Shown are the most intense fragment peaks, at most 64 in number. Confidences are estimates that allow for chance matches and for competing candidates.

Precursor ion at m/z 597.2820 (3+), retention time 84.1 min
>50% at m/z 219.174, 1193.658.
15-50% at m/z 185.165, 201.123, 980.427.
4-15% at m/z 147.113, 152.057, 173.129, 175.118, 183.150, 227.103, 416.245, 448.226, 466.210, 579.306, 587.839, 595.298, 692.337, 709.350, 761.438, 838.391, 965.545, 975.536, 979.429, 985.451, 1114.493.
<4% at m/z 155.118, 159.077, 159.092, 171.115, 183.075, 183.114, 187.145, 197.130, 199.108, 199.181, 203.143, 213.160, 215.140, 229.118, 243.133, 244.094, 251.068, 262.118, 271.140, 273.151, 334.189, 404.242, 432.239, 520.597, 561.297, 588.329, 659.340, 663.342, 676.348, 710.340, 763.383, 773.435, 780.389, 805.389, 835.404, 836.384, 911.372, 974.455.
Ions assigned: {"175.118": "y1 +R", "448.226": "y3 +SW", "595.298": "y4 +F", "709.350": "y5 +N", "838.391": "y6 +E", "985.451": "y7 +F", "1114.493": "y8 +E", "466.210": "b4", "676.348": "b6 +PL", "805.389": "b7 +E", "159.092": "Imm-W"}
Likeliest peptide: FGFNPLEFENFSWR, 90%
PTMs: none | Elemental formula: C87H112N20O22 | Monoisotopic mass: 1788.8260 Da | Precursor error: -1.0 ppm | Backbone bonds with an ion: 8 of 13 | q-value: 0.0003 | Species: Homo sapiens

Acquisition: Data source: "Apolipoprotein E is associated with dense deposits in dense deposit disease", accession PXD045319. The sample material stems from Homo sapiens. Sample conditions: material: laser-microdissected glomeruli (FFPE kidney biopsy); clinical group: dense deposit disease. The protein sample was treated with trypsin for digestion.